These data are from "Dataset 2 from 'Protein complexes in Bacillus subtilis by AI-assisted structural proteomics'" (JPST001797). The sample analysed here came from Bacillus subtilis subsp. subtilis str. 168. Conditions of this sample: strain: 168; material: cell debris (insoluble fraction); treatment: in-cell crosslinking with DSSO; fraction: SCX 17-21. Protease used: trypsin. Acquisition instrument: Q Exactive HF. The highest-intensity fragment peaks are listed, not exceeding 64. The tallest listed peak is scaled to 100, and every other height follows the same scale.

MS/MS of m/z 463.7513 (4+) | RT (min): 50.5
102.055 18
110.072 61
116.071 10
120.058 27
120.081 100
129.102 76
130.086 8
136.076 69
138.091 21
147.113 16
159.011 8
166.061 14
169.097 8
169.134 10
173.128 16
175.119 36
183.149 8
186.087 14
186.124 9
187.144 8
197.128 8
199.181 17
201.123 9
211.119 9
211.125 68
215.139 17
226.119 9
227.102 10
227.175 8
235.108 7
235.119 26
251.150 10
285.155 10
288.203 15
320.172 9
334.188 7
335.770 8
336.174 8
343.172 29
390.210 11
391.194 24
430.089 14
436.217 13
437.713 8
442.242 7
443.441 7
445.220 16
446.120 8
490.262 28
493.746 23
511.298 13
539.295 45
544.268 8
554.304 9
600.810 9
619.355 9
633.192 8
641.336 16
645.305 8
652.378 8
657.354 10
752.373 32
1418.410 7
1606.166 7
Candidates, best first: {"REGPVILTPHPGEFFR": "secure"}
Mods: none
Calculated mass: 1850.9792 Da
Share of listed intensity explained: 36%
Backbone bonds with an ion: 8 of 15
Protein: ADP-dependent (S)-NAD(P)H-hydrate dehydratase (nnrD, P94368)
Protein positions: 140-155
Taxon: Bacillus subtilis
Precursor neutral mass: 1850.976 Da
Residues whose order the peaks leave open: R1-G3, P4-V5, P11-F15
Interpreted peaks: 120.081: imm. F; 110.072: imm. H; 539.295: b5; 175.119: y1; 752.373: y6; 343.172: b3; 493.746: y8++; 102.055: imm. E; 445.220: y7++; 511.298: a5; 436.217: y7-H2O++; 657.354: y11++; 600.810: y10++; 652.378: b6; 544.268: y9++